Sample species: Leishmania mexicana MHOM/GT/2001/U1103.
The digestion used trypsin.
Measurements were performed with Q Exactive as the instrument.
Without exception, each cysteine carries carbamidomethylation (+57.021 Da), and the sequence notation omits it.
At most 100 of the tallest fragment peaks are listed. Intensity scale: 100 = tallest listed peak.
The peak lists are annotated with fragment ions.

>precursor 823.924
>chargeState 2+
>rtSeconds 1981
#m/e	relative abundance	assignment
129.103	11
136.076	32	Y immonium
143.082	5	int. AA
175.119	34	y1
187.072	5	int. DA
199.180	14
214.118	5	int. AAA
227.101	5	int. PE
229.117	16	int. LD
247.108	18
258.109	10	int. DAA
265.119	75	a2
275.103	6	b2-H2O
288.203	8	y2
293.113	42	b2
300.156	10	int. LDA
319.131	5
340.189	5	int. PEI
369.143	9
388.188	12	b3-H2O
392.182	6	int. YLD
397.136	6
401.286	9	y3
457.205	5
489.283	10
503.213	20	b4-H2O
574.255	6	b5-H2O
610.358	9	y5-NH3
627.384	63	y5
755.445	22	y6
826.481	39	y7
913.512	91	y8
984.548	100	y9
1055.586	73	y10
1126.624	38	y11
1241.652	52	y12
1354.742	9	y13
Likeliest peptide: EYLDAAASAQPEILR - 99%
Formula: C72H115N19O25 | Matched intensity: 91% | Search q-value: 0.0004 | Protein: CS domain-containing protein (LMXM_28_2170, E9B038) | Species: Leishmania mexicana | Precursor neutral mass: 1645.833 Da